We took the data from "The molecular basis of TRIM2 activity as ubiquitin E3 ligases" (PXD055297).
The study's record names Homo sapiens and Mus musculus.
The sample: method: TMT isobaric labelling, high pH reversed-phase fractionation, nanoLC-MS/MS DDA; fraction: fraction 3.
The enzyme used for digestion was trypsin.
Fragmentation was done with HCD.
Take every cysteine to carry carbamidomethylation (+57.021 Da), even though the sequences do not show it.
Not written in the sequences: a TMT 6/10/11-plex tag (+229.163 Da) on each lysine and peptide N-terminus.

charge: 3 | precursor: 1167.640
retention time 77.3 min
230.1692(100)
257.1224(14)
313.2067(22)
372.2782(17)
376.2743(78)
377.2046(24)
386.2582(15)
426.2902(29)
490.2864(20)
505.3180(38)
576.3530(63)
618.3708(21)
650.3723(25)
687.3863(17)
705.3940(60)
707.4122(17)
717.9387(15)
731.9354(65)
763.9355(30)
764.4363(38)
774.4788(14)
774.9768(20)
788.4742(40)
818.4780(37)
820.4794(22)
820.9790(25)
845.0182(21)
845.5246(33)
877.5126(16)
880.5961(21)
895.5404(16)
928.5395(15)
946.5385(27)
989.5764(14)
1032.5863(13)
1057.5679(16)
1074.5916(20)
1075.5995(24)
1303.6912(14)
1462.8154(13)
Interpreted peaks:
- 230.1692: whole tag
- 257.1224: QQ internal
- 376.2743: y1
- 377.2046: b1
- 426.2902: b2-CH4SO
- 490.2864: b2
- 505.3180: y2
- 576.3530: y3
- 650.3723: b7^2+
- 687.3863: y4-H2O
- 705.3940: y4
- 763.9355: b9^2+
- 764.4363: b9^2+ isotope
- 818.4780: y5
- 820.4794: b10^2+
- 820.9790: b10^2+ isotope
- 880.5961: b4-CH4SO
- 928.5395: y6-H2O
- 946.5385: y6
- 1057.5679: y7-NH3
- 1074.5916: y7
- 1075.5995: y7 isotope
- 1303.6912: y9
Best hit: M[Oxidation]IPKPEEINLLTGESATQQQIEAEK
Confidence: very high, 99%
Calculated monoisotopic mass: 3499.9052 Da | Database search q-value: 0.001 | Species: Mus musculus | Peptide ends: one end was not made by the enzyme | Residues whose order the peaks leave open: P3-E7, I8-N9, L11-A16, T17-Q18